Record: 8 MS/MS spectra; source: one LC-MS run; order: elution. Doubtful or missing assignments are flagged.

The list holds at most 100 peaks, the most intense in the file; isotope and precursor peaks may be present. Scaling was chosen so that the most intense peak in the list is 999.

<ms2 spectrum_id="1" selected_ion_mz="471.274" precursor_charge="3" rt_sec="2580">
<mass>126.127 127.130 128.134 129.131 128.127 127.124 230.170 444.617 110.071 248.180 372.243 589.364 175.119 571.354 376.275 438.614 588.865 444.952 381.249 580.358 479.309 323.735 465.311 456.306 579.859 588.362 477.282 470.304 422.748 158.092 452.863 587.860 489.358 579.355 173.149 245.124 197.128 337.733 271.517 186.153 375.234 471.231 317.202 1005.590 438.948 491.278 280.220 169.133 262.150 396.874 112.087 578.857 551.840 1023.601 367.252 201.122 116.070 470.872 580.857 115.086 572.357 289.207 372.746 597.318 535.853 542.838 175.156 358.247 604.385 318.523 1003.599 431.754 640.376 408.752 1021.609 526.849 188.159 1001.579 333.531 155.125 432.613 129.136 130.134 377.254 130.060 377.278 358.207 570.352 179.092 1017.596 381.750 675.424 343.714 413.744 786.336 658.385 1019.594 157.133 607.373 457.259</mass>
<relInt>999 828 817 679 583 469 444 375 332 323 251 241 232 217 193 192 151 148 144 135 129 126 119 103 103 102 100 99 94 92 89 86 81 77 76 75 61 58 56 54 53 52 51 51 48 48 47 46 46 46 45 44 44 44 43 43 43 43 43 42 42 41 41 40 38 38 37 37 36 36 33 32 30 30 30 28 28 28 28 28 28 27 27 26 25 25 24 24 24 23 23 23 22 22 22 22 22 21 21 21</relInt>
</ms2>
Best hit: [+229.1629]-SK[+229.1629]S[+79.9663]PVISR
Probability correct: 0.99
Alternatives: none
Bonds covered: 6 of 7
Peak annotations: Imm-R-NH3 (112.087), reporter (126.127), reporter (127.124), reporter (127.130), reporter (128.127), reporter (128.134), reporter (129.131), reporter (129.136), reporter (130.134), y1-NH3 (158.092), y1 (175.119), whole tag (230.170), y2-NH3 (245.124), y2 (262.150), a1 (289.207), b1 (317.202), b2^2 (337.733), y3-NH3 (358.207), b3-H3PO4^2 (372.243), b3-H3PO4^2 M+1 (372.746), y3 (375.234), precursor-H3PO4^3 (438.614), precursor-H3PO4^3 M+1 (438.948), b6-H3PO4^2 (526.849), y5 (571.354), y5 M+1 (572.357), y6-H3PO4 (640.376)

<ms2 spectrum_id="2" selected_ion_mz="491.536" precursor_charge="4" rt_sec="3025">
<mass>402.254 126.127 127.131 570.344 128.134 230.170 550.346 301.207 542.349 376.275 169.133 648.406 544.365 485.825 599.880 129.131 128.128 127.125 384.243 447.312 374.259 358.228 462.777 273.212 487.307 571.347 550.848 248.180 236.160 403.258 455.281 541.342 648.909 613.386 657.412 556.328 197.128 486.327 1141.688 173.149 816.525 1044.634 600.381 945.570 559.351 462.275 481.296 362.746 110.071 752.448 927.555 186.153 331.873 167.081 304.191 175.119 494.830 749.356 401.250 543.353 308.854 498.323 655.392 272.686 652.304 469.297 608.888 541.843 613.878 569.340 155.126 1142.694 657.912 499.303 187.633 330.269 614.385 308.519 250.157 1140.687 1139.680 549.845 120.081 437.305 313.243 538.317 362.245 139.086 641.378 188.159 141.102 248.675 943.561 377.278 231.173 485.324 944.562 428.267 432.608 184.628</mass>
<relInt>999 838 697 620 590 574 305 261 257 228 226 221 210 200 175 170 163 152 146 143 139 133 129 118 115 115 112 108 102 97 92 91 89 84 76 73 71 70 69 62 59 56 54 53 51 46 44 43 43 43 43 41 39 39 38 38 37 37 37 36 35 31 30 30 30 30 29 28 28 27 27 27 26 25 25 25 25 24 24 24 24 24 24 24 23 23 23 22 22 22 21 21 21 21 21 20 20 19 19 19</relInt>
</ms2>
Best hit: [+229.1629]-ATPAPVEK[+229.1629]S[+79.9663]PAK[+229.1629]
Probability correct: 0.99
Alternatives: none
Bonds covered: 7 of 11
Peak annotations: reporter (126.127), reporter (127.125), reporter (127.131), reporter (128.128), reporter (128.134), reporter (129.131), PV-CO internal (169.133), PV internal (197.128), whole tag (230.170), whole tag M+1 (231.173), y3^2 (272.686), a1 (273.212), b1 (301.207), a2 (374.259), y1 (376.275), y1 M+1 (377.278), b2-H2O (384.243), b2 (402.254), b2 M+1 (403.258), y2 (447.312), EK[+229.1629]-H2O internal (469.297), b3-H2O (481.296), y5-H3PO4^2 (485.825), y5-H3PO4^2 M+1 (486.327), EK[+229.1629] internal (487.307), b3 (499.303), a4 (542.349), a4 M+1 (543.353), y3 (544.365), y6-H3PO4^2 (550.346), y6-H3PO4^2 M+1 (550.848), b4 (570.344), b4 M+1 (571.347), y7-H3PO4^2 (599.880), y7-H3PO4^2 M+1 (600.381), y4-H3PO4 (613.386), y4-H3PO4 M+1 (614.385), y8-H3PO4^2 (648.406), y8-H3PO4^2 M+1 (648.909)

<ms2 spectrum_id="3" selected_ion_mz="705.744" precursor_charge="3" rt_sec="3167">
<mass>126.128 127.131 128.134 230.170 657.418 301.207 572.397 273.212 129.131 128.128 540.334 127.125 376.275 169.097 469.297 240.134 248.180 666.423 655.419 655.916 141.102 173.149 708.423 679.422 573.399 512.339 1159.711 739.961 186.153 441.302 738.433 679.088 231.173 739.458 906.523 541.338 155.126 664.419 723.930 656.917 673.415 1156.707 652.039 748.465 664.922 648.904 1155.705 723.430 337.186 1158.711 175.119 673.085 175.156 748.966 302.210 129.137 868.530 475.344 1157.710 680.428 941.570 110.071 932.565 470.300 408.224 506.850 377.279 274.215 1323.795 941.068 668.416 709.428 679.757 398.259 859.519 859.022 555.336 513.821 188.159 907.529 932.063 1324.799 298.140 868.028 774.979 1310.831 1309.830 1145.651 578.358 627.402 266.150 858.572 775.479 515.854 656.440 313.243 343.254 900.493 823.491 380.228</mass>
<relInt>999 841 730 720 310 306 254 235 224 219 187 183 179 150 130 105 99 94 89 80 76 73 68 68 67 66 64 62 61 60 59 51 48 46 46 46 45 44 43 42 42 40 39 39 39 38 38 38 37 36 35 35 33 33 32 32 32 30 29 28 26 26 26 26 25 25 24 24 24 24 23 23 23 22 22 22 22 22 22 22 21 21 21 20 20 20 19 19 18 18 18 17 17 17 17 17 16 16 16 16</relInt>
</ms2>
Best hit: [+229.1629]-APAAPAPAEK[+229.1629]T[+79.9663]PVK[+229.1629]
Probability correct: 0.99
Alternatives: none
Bonds covered: 8 of 13
Peak annotations: reporter (126.128), reporter (127.125), reporter (127.131), reporter (128.128), reporter (128.134), reporter (129.131), reporter (129.137), whole tag (230.170), whole tag M+1 (231.173), PAA internal (240.134), PAP internal (266.150), a1 (273.212), a1 M+1 (274.215), PAE internal (298.140), b1 (301.207), b1 M+1 (302.210), PAAP internal (337.186), y1 (376.275), y1 M+1 (377.279), b2 (398.259), PAAPA internal (408.224), a3 (441.302), b3 (469.297), b3 M+1 (470.300), y2 (475.344), y5-H3PO4^2 (506.850), a4 (512.339), b4 (540.334), b4 M+1 (541.338), y3 (572.397), y3 M+1 (573.399), y8-H3PO4^2 (655.419), y8-H3PO4^2 M+1 (655.916), precursor-H3PO4^3 (673.085), precursor-H3PO4^3 M+1 (673.415), a6 (680.428), b6 (708.423), b6 M+1 (709.428), b11-H3PO4^2 (723.430), b11-H3PO4^2 M+1 (723.930), y10-H3PO4^2 (739.458), y10-H3PO4^2 M+1 (739.961), y11-H3PO4^2 (774.979), y11-H3PO4^2 M+1 (775.479), PAPAEK[+229.1629] internal (823.491), y13-H3PO4^2 (859.022), y13-H3PO4^2 M+1 (859.519), y8-H3PO4 (1309.830), y8-H3PO4 M+1 (1310.831)

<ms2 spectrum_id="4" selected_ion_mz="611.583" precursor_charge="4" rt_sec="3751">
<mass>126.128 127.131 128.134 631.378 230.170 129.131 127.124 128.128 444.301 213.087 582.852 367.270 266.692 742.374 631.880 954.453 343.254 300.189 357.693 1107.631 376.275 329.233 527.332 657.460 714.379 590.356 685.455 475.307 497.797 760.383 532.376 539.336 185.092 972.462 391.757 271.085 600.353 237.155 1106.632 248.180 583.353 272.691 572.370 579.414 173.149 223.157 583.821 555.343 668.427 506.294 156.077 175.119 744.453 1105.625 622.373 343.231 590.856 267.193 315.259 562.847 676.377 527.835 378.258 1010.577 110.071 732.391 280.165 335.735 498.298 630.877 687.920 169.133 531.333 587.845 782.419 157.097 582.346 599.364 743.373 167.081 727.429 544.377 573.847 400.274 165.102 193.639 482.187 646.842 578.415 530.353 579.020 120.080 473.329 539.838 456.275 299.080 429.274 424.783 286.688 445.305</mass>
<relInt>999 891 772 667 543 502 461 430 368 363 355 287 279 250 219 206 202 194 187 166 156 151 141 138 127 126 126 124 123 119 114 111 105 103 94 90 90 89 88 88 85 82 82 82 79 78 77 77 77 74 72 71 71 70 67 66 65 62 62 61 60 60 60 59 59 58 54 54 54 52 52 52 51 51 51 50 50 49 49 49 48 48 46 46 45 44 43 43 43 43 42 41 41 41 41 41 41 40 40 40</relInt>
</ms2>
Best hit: [+229.1629]-RSVLPPDGN[+0.9840]GS[+79.9663]PVLPDK[+229.1629]R
Probability correct: 0.90
Alternatives: none
Bonds covered: 12 of 17
Peak annotations: reporter (126.128), reporter (127.124), reporter (127.131), reporter (128.128), reporter (128.134), reporter (129.131), y1 (175.119), b1^2 (193.639), whole tag (230.170), b2^2 (237.155), y2^2 (266.692), y2^2 M+1 (267.193), b3^2 (286.688), SVL internal (300.189), b4^2 (343.231), b5^2 (391.757), y5^2 (429.274), b2-NH3 (456.275), PPDGN[+0.9840] internal (482.187), b7^2 (497.797), b7^2 M+1 (498.298), y7^2 (527.332), y7^2 M+1 (527.835), y2 (532.376), a3 (544.377), b3-NH3 (555.343), b3 (572.370), b9^2 (583.821), y9-H3PO4^2 (590.356), y9-H3PO4^2 M+1 (590.856), b11-H3PO4^2 (646.842), a4 (657.460), b4-NH3 (668.427), y11-H3PO4^2 (676.377), b4 (685.455), y4-NH3 (727.429), y4 (744.453), y13-H3PO4^2 (782.419)

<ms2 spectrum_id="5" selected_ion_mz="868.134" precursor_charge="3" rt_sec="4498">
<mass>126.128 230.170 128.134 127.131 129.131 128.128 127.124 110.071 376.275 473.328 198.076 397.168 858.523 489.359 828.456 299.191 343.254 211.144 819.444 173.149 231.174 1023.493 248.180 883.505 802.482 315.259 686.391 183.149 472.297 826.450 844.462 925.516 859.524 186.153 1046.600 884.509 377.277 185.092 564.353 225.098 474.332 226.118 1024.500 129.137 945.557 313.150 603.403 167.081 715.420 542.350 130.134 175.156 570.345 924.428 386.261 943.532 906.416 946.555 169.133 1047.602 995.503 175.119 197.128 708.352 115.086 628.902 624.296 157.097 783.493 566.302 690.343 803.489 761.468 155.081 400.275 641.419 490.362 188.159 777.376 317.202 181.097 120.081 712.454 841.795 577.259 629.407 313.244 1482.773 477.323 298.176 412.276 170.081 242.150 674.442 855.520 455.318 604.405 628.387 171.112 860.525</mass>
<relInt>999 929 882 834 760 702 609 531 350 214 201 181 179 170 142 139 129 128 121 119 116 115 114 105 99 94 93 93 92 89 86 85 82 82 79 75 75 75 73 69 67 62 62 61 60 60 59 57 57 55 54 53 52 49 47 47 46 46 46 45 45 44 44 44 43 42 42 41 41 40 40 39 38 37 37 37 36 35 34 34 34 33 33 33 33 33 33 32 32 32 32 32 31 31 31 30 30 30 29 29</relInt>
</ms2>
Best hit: [+229.1629]-SPTLSQ[+0.9840]VHS[+79.9663]PLVTSPSANLK[+229.1629]
Probability correct: 0.90
Alternatives: none
Bonds covered: 14 of 19
Peak annotations: Imm-H (110.071), reporter (126.128), reporter (127.124), reporter (127.131), reporter (128.128), reporter (128.134), reporter (129.131), reporter (129.137), reporter (130.134), whole tag (230.170), whole tag M+1 (231.174), b1 (317.202), y1 (376.275), y1 M+1 (377.277), a2 (386.261), y2 (489.359), y2 M+1 (490.362), y3 (603.403), y3 M+1 (604.405), b9^2 (624.296), b4 (628.387), y4 (674.442), b5 (715.420), y5 (761.468), b6-H2O (826.450), b6 (844.462), y6 (858.523), y6 M+1 (859.524), y6 M+2 (860.525), b7-H2O (925.516), b7 (943.532), y7 (945.557), y7 M+1 (946.555), y8 (1046.600), y8 M+1 (1047.602)

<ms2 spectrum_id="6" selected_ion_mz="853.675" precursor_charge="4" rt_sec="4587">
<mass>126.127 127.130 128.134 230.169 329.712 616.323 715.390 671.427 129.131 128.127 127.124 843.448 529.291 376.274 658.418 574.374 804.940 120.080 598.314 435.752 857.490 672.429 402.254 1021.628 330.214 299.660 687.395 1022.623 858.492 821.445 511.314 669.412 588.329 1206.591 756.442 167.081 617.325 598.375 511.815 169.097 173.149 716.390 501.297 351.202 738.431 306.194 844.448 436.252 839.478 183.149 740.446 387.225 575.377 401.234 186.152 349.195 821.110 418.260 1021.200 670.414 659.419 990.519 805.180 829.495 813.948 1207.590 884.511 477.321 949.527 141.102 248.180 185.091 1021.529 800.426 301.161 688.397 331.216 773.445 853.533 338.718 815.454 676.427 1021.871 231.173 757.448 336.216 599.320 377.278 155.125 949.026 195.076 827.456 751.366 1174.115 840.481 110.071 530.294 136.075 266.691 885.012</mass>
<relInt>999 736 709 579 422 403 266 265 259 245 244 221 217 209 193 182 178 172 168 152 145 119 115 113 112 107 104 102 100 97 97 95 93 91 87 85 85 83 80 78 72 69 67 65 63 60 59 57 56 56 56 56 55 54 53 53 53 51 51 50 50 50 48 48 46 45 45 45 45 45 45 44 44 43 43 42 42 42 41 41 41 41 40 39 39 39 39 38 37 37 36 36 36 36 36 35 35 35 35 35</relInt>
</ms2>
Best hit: [+229.1629]-GGGQSVQFTDIETLK[+229.1629]QES[+79.9663]PN[+0.9840]GS[+79.9663]RK[+229.1629]
Probability correct: 0.90
Alternatives: none
Bonds covered: 9 of 23
Peak annotations: Imm-F (120.080), reporter (126.127), reporter (127.124), reporter (127.130), reporter (128.127), reporter (128.134), reporter (129.131), whole tag (230.169), whole tag M+1 (231.173), y2^2 (266.691), y4-H3PO4^2 (329.712), y4-H3PO4^2 M+1 (330.214), y1 (376.274), y1 M+1 (377.278), y5-H3PO4^2 (387.225), b3 (401.234), y6-H3PO4^2 (435.752), y6-H3PO4^2 M+1 (436.252), a4 (501.297), b4 (529.291), b4 M+1 (530.294), a5 (588.329), b5-H2O (598.314), b5-H2O M+1 (599.320), b5 (616.323), b5 M+1 (617.325), y4-H3PO4 (658.418), y4-H3PO4 M+1 (659.419), a6 (687.395), a6 M+1 (688.397), b6 (715.390), b6 M+1 (716.390), y5-H3PO4 (773.445), a7 (815.454), b7 (843.448), b7 M+1 (844.448), b8 (990.519), b10 (1206.591), b10 M+1 (1207.590)

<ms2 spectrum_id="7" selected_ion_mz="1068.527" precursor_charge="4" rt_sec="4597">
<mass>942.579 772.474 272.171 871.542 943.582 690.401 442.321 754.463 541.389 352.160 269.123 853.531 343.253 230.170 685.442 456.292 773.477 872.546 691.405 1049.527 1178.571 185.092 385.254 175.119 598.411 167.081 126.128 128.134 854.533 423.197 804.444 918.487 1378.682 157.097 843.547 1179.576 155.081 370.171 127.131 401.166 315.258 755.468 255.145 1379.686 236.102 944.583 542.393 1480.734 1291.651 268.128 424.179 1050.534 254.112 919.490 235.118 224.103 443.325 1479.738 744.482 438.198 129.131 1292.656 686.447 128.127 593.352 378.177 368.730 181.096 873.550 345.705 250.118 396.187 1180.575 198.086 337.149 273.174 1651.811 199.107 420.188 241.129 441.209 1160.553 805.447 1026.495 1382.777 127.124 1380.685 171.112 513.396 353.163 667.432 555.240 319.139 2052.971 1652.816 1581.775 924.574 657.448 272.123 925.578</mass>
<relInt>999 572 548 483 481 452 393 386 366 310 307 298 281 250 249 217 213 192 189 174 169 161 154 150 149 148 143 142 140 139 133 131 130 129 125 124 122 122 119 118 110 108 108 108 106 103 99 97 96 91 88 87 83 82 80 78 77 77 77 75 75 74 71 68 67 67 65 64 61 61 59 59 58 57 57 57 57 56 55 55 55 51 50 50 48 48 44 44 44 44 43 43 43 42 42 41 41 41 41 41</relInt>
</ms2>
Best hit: [+229.1629]-IVVGSSVAPGNTAP[+15.9949]S[+79.9663]PSSPTSPTSDATTSLEMNNPHAIPR picked at isotope +1
Probability correct: 0.30
Alternatives: [+229.1629]-IVVGSSVAPGNTAPS[+79.9663]PSSP[+15.9949]TSPTSDATTSLEMNNPHAIPR picked at isotope +1 0.30; [+229.1629]-IVVGSSVAPGNTAPS[+79.9663]P[+15.9949]SSPTSPTSDATTSLEMNNPHAIPR picked at isotope +1 0.30
Peak annotations under the best match: reporter (126.128), reporter (127.124), reporter (127.131), reporter (128.127), reporter (128.134), reporter (129.131), PG internal (155.081), VG internal (157.097), VA internal (171.112), y1 (175.119), PT-H2O internal (181.096), AP[+15.9949] internal (185.092), PT internal (199.107), whole tag (230.170), PH internal (235.118), PSS-H2O internal (254.112), y2-NH3 (255.145), PGN internal (269.123), PSS internal (272.123), y2 (272.171), y2 M+1 (273.174), a1 (315.258), b1 (343.253), y6^2 (345.705), PGNT internal (370.171), y3 (385.254), PTSD internal (401.166), PGNTA internal (441.209), b2 (442.321), b2 M+1 (443.325), y4 (456.292), a3 (513.396), b3 (541.389), b3 M+1 (542.393), y5 (593.352), b4 (598.411), a5 (657.448), b5-H2O (667.432), b5 (685.442), b5 M+1 (686.447), y6 (690.401), y6 M+1 (691.405), a6 (744.482), b6-H2O (754.463), b6-H2O M+1 (755.468), b6 (772.474), b6 M+1 (773.477), y7 (804.444), y7 M+1 (805.447), a7 (843.547), b7-H2O (853.531), b7-H2O M+1 (854.533), b7 (871.542), b7 M+1 (872.546), b7 M+2 (873.550), y8 (918.487), y8 M+1 (919.490), b8-H2O (924.574), b8-H2O M+1 (925.578), b8 (942.579), b8 M+1 (943.582), b8 M+2 (944.583), y19^2 (1026.495), y9 (1049.527), y9 M+1 (1050.534), y10-H2O (1160.553), y10 (1178.571), y10 M+1 (1179.576), y10 M+2 (1180.575), y11 (1291.651), y11 M+1 (1292.656), y12 (1378.682), y12 M+1 (1379.686), y12 M+2 (1380.685), b13 (1382.777), y13 (1479.738), y13 M+1 (1480.734), y15 (1651.811), y15 M+1 (1652.816)

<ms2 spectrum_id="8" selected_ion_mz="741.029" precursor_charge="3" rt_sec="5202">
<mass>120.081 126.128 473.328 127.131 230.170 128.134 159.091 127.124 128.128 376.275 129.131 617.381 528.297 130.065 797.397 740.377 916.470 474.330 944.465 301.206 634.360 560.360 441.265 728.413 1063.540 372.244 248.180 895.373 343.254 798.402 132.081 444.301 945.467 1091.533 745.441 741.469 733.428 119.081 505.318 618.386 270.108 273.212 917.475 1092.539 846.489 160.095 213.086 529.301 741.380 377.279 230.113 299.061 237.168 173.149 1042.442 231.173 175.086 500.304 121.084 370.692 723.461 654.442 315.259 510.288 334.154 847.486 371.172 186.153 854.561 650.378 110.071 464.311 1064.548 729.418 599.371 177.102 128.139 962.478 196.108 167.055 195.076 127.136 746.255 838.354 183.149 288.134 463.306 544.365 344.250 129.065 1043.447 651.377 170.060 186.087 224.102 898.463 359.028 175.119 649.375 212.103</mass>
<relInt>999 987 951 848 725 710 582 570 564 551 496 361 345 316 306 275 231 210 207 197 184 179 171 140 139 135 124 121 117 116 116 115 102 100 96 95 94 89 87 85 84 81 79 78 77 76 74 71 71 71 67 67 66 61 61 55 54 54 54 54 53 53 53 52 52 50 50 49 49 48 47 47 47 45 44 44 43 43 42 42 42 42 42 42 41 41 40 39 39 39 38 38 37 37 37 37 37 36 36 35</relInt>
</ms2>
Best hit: [+229.1629]-AASS[+79.9663]PDGFFWTQGSPK[+229.1629]
Probability correct: 0.95
Alternatives: none
Bonds covered: 11 of 15
Peak annotations: Imm-F (120.081), Imm-F M+1 (121.084), reporter (126.128), reporter (127.124), reporter (127.131), reporter (127.136), reporter (128.128), reporter (128.134), reporter (128.139), reporter (129.131), Imm-W (159.091), Imm-W M+1 (160.095), QG internal (186.087), TQ-H2O internal (212.103), PD internal (213.086), TQ internal (230.113), whole tag (230.170), whole tag M+1 (231.173), y2^2 (237.168), PDG internal (270.108), a1 (273.212), WT internal (288.134), b1 (301.206), FW internal (334.154), a2 (344.250), b2 (372.244), y1 (376.275), y1 M+1 (377.279), b3-H2O (441.265), y2 (473.328), y2 M+1 (474.330), b4-H3PO4 (528.297), b4-H3PO4 M+1 (529.301), y3 (560.360), y4-H2O (599.371), y4 (617.381), y4 M+1 (618.386), y5-NH3 (728.413), y5-NH3 M+1 (729.418), y5 (745.441), b7-H3PO4 (797.397), b7-H3PO4 M+1 (798.402), b6 (838.354), y6 (846.489), y6 M+1 (847.486), b7 (895.373), b8-H3PO4 (944.465), b8-H3PO4 M+1 (945.467), b8 (1042.442), b8 M+1 (1043.447), b9-H3PO4 (1091.533), b9-H3PO4 M+1 (1092.539)

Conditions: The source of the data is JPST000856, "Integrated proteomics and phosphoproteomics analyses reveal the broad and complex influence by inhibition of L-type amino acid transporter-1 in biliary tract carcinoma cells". The sample under study is from Homo sapiens. Experimental condition: strain: HuCCT1; material: biliary tract cancer cells; extract: IMAC phosphopeptide enrichment. The protease used was trypsin. Spectra were acquired on Q Exactive.